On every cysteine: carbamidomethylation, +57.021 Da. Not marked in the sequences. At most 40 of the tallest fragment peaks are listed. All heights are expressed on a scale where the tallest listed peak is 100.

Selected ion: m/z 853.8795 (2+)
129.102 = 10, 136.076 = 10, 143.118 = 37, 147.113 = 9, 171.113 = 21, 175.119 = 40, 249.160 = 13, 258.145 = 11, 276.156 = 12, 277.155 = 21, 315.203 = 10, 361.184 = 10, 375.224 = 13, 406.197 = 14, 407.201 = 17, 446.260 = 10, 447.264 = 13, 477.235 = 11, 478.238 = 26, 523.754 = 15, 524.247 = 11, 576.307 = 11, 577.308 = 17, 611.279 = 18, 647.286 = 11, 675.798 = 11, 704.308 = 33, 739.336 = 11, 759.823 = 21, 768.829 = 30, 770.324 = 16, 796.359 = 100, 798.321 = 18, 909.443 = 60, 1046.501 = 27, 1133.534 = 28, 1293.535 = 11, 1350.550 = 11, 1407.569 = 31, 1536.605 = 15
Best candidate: AVEGGCSHLGQSYADR
Reliability: confident, 99%
Alternative assignments: nothing close
Modifications: only the fixed ones | Calculated monoisotopic mass: 1705.7478 Da | Precursor error: -2.0 ppm | Matched intensity: 65% | Organism: Homo sapiens | Neutral mass: 1705.744 Da
Annotated peaks:
129.102 = 10 <unknown>, 136.076 = 10 <immonium Y>, 143.118 = 37 <a2>, 147.113 = 9 <unknown>, 171.113 = 21 <b2>, 175.119 = 40 <y1>, 249.160 = 13 <unknown>, 258.145 = 11 <unknown>, 276.156 = 12 <unknown>, 277.155 = 21 <unknown>, 315.203 = 10 <unknown>, 361.184 = 10 <y3>, 375.224 = 13 <unknown>, 406.197 = 14 <unknown>, 407.201 = 17 <unknown>, 446.260 = 10 <unknown>, 447.264 = 13 <unknown>, 477.235 = 11 <unknown>, 478.238 = 26 <unknown>, 523.754 = 15 <y9^2+>, 524.247 = 11 <y4>, 576.307 = 11 <unknown>, 577.308 = 17 <unknown>, 611.279 = 18 <y5>, 647.286 = 11 <y11^2+>, 675.798 = 11 <y12^2+>, 704.308 = 33 <y13^2+>, 739.336 = 11 <y6>, 759.823 = 21 <y14-H2O^2+>, 768.829 = 30 <y14^2+>, 770.324 = 16 <a8>, 796.359 = 100 <y7>, 798.321 = 18 <b8>, 909.443 = 60 <y8>, 1046.501 = 27 <y9>, 1133.534 = 28 <y10>, 1293.535 = 11 <unknown>, 1350.550 = 11 <unknown>, 1407.569 = 31 <unknown>, 1536.605 = 15 <unknown>

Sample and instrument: The biological material was derived from Homo sapiens. Fragmentation: HCD.